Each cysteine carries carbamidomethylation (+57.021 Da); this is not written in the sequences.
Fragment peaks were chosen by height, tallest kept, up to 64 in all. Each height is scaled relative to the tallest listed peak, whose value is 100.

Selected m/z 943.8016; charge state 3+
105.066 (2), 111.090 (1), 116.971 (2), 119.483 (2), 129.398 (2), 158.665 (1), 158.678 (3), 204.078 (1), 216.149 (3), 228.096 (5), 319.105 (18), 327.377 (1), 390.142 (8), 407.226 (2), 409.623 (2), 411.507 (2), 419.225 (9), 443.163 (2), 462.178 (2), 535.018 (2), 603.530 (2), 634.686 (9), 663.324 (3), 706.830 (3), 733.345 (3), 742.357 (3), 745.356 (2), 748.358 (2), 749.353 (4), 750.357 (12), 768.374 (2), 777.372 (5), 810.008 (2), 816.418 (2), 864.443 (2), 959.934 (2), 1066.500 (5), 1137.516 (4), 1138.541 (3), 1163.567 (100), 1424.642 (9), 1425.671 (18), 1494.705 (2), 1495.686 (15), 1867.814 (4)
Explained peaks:
1066.500  y10
1163.567  y11
663.324  b7
777.372  b17^2
733.345  b16-17^2
768.374  b17-18^2
Likeliest peptide: SKVSSSSGTTPFSSAAALPPGSYASLESR (confidence 60%)
Precursor neutral mass: 2828.383 Da

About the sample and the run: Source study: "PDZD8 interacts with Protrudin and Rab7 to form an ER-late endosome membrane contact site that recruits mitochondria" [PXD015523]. The sample comes from Homo sapiens. The study identifies interaction partners of the ER protein PDZD8 and of Protrudin (ZFYVE27) to characterise an ER–late endosome membrane contact site. Endogenous proteins were immunoprecipitated from crosslinked HCT116 cells with anti-PDZD8 or anti-Protrudin antibodies, or without antibody as control, in three biological replicates each, and analysed by label-free mass spectrometry. Recorded for this sample: strain: HCT116; material: cells; treatment: DSP crosslinking; extract: immunoprecipitation, on-bead tryptic digest. Protein cleavage by trypsin. Mass spectrometer: Q Exactive Plus. These are deconvoluted peaks, so an ion of higher charge, the precursor included, can appear at its 1+ m/z.